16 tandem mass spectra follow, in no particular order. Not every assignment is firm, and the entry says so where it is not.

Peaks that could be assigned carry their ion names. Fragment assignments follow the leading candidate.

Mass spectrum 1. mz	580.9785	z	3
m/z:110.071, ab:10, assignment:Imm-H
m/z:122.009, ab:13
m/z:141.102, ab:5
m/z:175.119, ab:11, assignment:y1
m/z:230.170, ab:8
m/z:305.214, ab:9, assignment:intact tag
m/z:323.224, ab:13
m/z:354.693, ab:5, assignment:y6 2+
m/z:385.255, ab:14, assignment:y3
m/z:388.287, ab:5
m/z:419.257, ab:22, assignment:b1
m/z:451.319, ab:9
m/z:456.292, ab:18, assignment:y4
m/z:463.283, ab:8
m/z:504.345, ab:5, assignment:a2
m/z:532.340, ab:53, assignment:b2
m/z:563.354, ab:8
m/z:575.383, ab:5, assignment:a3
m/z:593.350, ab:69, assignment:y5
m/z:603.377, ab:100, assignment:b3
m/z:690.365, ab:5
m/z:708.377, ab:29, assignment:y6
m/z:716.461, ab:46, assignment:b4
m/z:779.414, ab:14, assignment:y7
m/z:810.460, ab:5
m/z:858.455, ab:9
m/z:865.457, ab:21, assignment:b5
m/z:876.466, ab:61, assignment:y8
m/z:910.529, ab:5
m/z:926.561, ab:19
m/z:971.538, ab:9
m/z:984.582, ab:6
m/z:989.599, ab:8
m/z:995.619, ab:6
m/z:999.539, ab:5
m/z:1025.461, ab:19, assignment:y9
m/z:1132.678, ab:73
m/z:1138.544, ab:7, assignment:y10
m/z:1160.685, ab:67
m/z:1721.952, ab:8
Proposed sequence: [+304.2071]-NLALC[+45.9877]PAN[+0.9840]HAPLR - probable

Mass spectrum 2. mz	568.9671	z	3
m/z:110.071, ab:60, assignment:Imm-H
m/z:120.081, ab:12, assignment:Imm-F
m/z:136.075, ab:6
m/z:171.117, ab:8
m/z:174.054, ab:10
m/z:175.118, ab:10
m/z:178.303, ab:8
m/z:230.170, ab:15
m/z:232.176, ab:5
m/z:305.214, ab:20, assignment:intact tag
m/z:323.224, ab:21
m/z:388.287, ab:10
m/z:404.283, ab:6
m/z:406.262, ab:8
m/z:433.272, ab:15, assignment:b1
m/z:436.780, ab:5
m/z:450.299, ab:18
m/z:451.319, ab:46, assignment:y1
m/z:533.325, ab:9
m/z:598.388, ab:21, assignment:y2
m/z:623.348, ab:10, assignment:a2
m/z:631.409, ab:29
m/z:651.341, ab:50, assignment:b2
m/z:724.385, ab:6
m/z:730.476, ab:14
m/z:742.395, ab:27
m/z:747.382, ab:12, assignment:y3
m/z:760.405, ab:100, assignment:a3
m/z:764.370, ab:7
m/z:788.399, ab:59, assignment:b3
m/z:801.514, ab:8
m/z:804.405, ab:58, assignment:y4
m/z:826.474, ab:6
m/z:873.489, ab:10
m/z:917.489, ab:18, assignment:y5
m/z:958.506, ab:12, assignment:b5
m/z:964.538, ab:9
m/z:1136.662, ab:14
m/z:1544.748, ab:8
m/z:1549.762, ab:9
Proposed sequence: [+304.2071]-QW[+31.9898]HLGC[+45.9877]FK[+304.2071] - possible

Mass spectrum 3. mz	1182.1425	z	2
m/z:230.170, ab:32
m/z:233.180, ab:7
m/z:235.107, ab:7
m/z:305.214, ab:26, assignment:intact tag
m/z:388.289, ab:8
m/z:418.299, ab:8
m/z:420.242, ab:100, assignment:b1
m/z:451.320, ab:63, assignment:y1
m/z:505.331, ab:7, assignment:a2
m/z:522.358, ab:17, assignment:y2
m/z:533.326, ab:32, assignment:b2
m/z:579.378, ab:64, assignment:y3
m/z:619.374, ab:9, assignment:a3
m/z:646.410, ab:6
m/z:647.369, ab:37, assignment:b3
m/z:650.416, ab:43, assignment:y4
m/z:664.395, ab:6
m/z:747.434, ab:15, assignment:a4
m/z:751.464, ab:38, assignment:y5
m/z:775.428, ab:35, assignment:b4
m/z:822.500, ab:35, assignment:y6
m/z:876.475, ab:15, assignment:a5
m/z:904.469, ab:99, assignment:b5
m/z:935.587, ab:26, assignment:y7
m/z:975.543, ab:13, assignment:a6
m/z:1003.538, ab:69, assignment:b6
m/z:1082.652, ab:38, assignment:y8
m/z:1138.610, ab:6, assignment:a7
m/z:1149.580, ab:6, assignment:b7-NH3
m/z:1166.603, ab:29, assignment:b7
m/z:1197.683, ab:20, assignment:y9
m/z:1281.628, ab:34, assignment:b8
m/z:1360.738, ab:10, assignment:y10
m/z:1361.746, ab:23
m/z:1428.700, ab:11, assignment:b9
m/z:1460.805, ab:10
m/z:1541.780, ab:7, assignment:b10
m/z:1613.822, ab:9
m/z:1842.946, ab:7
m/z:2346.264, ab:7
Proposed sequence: (tmtpro)-DINQEVYN(deam)FLATAGAK(tmtpro) - confident

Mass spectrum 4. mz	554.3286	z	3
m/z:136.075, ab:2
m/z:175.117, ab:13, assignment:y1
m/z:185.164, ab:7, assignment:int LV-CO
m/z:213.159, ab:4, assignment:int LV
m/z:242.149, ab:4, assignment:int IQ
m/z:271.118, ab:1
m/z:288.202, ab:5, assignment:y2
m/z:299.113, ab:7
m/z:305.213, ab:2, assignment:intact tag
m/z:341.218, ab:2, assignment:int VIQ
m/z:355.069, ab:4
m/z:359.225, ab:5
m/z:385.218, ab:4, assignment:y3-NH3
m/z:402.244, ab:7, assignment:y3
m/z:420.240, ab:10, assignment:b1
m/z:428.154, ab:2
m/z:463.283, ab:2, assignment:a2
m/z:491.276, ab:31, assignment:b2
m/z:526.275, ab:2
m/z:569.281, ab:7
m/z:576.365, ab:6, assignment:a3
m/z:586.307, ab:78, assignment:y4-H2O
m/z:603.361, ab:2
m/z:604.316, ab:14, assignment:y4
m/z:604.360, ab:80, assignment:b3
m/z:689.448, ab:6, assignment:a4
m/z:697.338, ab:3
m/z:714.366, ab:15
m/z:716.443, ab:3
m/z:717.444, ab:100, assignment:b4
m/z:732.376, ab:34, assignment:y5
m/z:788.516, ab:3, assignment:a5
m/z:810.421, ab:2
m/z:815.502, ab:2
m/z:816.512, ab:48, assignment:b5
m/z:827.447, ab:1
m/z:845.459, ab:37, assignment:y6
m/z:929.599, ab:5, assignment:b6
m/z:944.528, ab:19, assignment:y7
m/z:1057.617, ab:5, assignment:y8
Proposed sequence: (tmtpro)-DALLVIQW(ox)NIR - probable

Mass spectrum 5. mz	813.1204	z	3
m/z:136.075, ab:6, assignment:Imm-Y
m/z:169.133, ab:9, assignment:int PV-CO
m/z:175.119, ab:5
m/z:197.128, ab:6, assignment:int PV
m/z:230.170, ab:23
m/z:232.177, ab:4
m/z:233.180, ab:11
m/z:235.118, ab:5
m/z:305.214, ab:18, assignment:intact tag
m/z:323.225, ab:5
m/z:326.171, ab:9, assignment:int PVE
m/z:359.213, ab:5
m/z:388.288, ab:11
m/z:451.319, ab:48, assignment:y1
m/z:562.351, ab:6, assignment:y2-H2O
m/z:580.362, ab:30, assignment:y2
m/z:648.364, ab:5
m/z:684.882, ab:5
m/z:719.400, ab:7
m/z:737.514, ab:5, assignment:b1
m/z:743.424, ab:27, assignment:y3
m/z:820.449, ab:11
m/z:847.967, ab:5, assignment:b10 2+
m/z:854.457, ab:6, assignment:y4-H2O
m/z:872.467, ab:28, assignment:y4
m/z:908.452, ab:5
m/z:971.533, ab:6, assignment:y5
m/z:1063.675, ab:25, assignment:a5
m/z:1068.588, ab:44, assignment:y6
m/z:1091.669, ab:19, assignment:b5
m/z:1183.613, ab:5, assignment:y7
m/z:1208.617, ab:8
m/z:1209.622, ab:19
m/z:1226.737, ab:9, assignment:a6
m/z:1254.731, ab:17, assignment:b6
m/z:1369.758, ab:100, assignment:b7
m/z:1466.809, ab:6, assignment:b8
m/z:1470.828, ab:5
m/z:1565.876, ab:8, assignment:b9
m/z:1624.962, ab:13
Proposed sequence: (tmtpro)-K(tmtpro)TD(-h2o)GVYDPVEYEK(tmtpro) - likely; (tmtpro)-K(tmtpro)T(-h2o)DGVYDPVEYEK(tmtpro) - unlikely
The site of the modification is ambiguous.

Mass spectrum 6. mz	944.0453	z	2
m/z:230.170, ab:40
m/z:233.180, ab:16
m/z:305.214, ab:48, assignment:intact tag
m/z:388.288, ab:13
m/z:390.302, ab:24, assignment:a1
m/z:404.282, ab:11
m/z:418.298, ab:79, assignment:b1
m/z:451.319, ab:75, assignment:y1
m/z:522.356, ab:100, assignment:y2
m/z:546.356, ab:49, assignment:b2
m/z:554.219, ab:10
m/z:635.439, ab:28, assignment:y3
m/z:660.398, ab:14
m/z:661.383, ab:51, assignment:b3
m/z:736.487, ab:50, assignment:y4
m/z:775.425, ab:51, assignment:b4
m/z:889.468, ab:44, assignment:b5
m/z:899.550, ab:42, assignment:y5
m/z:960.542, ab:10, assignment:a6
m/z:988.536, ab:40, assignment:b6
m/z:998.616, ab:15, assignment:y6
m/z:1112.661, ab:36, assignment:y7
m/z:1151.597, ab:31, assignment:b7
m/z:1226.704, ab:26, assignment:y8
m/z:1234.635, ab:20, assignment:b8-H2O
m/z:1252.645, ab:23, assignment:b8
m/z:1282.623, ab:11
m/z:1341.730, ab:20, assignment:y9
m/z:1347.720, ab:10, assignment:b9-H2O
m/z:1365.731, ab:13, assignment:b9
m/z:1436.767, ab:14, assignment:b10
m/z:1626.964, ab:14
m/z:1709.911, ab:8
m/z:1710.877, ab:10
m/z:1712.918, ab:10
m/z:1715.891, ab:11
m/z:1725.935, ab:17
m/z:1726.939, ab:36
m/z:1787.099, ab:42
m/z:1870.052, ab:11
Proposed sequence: (tmtpro)-LQN(deam)NNVYTIAK(tmtpro) - likely; (tmtpro)-LQNN(deam)NVYTIAK(tmtpro) - unlikely
The site of the modification is ambiguous.

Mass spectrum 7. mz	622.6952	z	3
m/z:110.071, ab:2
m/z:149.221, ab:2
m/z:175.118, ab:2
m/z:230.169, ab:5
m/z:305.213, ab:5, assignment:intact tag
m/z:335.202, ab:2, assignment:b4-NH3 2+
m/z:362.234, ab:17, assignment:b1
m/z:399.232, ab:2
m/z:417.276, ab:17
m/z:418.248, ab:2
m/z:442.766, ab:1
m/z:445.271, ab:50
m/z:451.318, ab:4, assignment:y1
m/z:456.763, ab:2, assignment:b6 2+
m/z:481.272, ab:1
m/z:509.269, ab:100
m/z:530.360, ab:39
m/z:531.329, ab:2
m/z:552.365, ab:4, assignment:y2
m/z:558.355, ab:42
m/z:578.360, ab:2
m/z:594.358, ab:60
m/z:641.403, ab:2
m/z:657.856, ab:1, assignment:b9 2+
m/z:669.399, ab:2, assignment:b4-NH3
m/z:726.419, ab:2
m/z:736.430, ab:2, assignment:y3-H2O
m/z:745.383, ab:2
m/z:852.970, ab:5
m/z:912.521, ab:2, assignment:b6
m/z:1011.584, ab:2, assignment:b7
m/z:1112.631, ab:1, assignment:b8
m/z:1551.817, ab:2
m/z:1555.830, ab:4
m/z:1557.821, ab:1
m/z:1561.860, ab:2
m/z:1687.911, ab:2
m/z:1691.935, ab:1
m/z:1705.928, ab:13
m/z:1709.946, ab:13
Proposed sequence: (tmtpro)-GRPAPEVTW(ox)TK(tmtpro) - possible

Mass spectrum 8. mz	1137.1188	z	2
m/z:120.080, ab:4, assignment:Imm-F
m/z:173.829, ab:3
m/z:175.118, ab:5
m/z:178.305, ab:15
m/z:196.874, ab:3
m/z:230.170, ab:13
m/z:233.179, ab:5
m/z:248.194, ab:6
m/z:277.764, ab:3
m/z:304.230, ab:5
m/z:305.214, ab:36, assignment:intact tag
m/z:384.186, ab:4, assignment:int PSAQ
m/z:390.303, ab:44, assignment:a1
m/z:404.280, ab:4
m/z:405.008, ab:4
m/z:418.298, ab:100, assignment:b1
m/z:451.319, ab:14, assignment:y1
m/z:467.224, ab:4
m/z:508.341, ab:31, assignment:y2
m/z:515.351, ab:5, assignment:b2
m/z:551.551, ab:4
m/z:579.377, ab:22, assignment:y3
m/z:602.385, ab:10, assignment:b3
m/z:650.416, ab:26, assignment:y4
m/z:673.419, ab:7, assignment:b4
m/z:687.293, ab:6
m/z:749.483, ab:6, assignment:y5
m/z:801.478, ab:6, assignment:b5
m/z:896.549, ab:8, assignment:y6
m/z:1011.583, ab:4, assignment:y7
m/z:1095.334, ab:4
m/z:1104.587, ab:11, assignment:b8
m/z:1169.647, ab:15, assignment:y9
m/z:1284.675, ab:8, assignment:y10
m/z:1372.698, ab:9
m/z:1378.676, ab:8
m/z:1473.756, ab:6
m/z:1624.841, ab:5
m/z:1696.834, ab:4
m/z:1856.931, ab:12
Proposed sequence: (tmtpro)-LPSAQTSN(deam)GTDFVAAGK(tmtpro) - probable

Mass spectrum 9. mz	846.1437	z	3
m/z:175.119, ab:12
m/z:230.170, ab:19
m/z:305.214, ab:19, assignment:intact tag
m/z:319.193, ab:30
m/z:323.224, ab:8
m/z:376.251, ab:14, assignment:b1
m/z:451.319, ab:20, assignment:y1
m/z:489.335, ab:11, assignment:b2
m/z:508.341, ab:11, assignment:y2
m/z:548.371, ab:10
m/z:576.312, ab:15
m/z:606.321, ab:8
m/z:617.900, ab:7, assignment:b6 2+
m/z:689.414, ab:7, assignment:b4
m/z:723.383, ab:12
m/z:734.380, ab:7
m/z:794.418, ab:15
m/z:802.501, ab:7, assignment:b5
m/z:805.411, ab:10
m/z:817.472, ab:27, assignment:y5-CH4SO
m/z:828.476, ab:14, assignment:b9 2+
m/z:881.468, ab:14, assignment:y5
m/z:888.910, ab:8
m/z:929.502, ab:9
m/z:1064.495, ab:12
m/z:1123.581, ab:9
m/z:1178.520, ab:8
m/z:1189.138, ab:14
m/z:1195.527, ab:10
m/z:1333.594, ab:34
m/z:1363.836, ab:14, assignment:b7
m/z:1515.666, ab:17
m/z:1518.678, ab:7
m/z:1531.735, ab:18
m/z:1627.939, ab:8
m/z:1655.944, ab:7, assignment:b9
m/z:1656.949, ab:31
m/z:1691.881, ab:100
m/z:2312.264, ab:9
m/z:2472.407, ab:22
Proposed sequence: (tmtpro)-AIEALK(tmtpro)EYEPEM(ox)GK(tmtpro) - probable; (tmtpro)-AIEALK(tmtpro)EYEP(ox)EMGK(tmtpro) - unlikely
The site of the modification is ambiguous.

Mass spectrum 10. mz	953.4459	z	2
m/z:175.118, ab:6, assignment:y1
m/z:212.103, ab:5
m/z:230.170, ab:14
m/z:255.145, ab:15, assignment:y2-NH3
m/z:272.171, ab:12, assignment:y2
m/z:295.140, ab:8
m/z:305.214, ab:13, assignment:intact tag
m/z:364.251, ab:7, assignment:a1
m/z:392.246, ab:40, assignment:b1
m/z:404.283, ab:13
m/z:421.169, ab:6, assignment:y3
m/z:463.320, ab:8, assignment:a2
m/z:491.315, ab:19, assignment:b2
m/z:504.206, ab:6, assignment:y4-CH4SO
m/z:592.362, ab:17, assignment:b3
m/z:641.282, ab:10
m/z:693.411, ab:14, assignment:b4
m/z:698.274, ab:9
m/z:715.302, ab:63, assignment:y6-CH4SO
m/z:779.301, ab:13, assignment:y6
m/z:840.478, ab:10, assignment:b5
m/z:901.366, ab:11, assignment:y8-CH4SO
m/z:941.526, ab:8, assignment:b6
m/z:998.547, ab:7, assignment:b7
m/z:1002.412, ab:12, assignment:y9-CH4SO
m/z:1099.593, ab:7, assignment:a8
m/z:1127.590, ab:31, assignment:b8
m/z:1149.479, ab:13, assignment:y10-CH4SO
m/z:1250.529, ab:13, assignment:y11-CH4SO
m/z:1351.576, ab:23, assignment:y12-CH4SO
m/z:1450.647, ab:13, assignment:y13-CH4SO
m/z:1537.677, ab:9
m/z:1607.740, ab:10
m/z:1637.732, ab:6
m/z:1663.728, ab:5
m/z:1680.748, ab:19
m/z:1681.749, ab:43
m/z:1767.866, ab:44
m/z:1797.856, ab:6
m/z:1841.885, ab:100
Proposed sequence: [+304.2071]-SVTTFTGEPNM[+15.9949]C[+45.9877]PR - likely; [+304.2071]-SVTTFTGEP[+15.9949]NMC[+45.9877]PR - unlikely
The site of the modification is ambiguous.

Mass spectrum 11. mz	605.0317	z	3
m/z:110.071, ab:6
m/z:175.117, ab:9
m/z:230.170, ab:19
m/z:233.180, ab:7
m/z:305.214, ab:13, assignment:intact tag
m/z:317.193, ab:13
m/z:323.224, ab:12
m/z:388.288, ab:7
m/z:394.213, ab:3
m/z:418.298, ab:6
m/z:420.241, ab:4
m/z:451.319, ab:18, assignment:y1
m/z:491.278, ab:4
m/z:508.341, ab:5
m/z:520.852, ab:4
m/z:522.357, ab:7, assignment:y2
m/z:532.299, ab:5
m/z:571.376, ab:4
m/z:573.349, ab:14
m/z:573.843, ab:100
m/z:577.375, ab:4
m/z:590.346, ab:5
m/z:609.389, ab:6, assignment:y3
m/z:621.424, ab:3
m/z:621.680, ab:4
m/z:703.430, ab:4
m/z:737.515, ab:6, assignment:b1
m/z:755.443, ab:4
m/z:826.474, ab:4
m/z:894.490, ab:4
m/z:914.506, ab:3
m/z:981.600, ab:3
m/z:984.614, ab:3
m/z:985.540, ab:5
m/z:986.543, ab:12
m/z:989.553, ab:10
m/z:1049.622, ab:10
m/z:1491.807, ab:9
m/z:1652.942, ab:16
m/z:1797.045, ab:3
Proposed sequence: (tmtpro)-K(tmtpro)YNW(kyn)SAK(tmtpro) - possible

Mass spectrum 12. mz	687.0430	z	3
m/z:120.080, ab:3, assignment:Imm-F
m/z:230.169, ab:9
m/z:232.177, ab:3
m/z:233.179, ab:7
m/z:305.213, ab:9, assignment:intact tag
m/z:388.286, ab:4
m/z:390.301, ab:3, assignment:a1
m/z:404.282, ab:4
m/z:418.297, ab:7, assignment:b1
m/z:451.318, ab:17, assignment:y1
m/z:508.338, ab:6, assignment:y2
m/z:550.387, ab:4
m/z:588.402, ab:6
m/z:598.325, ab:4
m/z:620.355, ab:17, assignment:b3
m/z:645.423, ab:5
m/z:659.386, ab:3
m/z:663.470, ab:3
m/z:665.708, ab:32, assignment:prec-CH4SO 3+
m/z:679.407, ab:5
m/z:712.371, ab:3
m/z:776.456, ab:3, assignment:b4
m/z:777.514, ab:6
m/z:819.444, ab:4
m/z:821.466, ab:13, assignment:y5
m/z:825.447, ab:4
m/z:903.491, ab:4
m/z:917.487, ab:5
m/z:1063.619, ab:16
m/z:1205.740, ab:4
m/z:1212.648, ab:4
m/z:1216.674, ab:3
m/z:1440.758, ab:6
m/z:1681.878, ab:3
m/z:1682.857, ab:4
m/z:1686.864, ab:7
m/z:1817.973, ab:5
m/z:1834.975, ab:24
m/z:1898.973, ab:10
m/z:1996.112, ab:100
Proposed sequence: (tmtpro)-ISN(deam)RPAFM(ox)PSEGK(tmtpro) - probable; (tmtpro)-ISN(deam)RP(ox)AFMPSEGK(tmtpro) - unlikely
The site of the modification is ambiguous.

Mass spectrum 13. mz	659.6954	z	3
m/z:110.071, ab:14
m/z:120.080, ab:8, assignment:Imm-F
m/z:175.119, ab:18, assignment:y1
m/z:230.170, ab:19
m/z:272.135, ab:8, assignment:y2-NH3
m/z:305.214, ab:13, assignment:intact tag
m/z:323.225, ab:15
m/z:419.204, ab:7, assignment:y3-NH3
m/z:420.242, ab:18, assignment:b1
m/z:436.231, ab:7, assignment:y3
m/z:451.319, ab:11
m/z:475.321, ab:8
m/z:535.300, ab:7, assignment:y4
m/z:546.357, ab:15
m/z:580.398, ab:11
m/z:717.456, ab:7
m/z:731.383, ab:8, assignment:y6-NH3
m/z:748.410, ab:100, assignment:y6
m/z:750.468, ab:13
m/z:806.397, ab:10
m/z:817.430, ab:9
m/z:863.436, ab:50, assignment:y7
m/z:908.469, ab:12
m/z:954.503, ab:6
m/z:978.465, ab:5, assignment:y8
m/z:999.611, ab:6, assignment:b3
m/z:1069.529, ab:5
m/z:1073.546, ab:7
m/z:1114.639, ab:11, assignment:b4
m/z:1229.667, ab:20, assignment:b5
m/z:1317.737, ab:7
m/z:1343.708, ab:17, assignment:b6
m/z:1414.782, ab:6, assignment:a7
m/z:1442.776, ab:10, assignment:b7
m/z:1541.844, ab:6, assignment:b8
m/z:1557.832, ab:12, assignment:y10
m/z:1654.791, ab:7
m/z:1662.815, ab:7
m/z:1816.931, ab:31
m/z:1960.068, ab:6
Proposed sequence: (tmtpro)-DFK(tmtpro)DN(deam)NVVFNR - confident

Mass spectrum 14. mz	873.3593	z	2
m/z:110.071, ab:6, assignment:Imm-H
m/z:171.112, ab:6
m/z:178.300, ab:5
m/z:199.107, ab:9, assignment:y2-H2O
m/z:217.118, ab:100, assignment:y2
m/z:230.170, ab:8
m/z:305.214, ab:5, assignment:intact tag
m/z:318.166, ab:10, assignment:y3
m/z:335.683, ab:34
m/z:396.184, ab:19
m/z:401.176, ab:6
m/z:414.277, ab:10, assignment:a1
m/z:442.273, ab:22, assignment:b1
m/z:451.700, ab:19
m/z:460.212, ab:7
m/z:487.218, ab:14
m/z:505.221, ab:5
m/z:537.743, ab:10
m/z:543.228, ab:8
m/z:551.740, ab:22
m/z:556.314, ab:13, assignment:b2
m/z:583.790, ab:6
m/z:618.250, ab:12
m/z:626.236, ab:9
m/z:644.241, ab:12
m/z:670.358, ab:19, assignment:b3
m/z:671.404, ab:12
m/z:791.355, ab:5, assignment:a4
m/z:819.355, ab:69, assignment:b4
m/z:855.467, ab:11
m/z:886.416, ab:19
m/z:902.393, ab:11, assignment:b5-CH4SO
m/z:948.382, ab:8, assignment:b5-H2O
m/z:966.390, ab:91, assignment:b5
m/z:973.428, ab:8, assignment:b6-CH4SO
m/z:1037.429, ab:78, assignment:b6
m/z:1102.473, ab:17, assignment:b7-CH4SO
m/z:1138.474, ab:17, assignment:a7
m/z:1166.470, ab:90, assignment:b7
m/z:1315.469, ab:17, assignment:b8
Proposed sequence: [+304.2071]-HNNC[+45.9877]M[+15.9949]AEC[+45.9877]LTPT - probable

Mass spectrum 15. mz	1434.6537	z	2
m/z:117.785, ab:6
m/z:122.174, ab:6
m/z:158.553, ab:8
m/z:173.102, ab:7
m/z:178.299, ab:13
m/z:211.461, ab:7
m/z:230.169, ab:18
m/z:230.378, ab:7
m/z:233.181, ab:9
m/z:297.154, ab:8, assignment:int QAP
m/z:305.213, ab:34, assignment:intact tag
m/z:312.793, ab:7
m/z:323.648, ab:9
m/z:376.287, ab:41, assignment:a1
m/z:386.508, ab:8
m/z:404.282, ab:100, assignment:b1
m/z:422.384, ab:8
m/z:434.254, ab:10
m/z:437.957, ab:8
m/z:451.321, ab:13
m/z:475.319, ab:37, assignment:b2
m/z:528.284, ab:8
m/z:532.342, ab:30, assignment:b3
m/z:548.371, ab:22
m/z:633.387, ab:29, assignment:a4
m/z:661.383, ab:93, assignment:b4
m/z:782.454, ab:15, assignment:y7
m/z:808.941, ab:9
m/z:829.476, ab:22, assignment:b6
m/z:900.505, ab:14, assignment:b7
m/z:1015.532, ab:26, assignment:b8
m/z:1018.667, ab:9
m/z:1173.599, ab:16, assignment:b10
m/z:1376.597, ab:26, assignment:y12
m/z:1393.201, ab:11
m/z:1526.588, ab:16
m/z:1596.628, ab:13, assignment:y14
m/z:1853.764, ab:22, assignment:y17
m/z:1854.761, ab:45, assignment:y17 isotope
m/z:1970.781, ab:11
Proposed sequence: [+304.2071]-VAGEPAADGTVAC[+45.9877]PC[+45.9877]C[+45.9877]QAPTRPQAL - probable

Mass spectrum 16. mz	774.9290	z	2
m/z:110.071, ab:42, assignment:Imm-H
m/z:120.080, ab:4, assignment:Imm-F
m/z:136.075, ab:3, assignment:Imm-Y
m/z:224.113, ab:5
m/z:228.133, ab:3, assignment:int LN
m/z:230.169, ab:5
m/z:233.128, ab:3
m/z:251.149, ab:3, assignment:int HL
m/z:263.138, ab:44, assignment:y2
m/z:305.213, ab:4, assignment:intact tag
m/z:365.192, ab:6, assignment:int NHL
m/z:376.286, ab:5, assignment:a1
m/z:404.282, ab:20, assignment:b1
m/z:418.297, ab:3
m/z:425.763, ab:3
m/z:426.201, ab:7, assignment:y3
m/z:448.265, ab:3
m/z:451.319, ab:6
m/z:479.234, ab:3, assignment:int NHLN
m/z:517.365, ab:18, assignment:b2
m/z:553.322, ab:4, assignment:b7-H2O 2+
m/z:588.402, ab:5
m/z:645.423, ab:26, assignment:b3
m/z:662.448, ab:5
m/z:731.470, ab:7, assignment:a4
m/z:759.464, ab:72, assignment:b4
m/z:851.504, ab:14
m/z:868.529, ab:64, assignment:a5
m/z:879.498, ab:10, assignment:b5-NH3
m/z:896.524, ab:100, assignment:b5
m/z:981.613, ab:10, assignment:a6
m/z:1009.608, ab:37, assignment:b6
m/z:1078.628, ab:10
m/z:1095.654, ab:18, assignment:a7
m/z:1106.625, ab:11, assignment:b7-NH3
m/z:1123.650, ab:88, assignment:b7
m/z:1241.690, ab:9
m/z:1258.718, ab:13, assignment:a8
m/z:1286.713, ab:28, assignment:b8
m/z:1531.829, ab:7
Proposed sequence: (tmtpro)-VIQNHLNYPF - confident

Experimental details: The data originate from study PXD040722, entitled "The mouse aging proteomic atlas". The sample is from Mus musculus. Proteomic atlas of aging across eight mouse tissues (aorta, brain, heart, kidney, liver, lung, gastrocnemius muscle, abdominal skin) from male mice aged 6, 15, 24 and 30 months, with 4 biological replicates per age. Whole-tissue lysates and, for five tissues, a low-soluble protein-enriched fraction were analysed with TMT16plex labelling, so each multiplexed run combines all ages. Peptides were produced with trypsin as the protease. Run on Orbitrap Fusion Lumos.